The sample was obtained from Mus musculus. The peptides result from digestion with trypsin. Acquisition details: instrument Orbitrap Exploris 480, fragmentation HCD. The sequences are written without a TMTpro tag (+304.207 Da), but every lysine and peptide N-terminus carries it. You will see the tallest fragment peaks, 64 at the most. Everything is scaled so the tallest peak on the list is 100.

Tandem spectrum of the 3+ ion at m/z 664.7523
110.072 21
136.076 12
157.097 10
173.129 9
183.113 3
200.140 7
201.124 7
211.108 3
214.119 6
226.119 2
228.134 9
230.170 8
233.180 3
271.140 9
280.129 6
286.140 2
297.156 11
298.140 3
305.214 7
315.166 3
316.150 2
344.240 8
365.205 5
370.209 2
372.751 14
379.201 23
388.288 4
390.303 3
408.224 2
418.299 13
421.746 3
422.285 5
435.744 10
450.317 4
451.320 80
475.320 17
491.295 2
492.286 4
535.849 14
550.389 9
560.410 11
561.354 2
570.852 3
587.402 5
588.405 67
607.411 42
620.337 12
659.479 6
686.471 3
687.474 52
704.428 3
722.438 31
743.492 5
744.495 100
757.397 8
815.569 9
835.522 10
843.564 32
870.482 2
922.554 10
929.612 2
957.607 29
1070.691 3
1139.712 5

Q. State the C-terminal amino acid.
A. Lysine, i.e. K.

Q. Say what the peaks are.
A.
y1 +K	451.320
y2 +V	550.389
y3 +G	607.411
y4 +D	722.438
y5 +L	835.522
y6 +S	922.554
b1 +L	418.299
b2 +G	475.320
b3 +L	588.405
b4 +V	687.474
b5 +G	744.495
b6 +V	843.564
b7 +N	957.607
b8 +L	1070.691
y4-H2O	704.428
b9-H2O	1139.712
a1	390.303
a3	560.410
a4	659.479
a6	815.569
a7	929.612
int(VG)	157.097
int(LS-CO)	173.129
int(LS-H2O)	183.113
int(NL-CO)	200.140
int(LS)	201.124
int(VN)	214.119
int(NL)	228.134
int(GVN)	271.140
int(LDG)	286.140
int(NLS-H2O)	297.156
int(SLD-H2O)	298.140
int(NLS)	315.166
int(SLD)	316.150
int(VGVN)	370.209
whole tag	305.214

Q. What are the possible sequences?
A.
  LGLVGVNLSLDGVK: 0.99

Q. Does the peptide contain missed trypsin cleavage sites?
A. None.

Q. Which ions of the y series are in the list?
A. y1, y2, y3, y4, y5 and y6.

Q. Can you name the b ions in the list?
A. b1, b2, b3, b4, b5, b6, b7 and b8.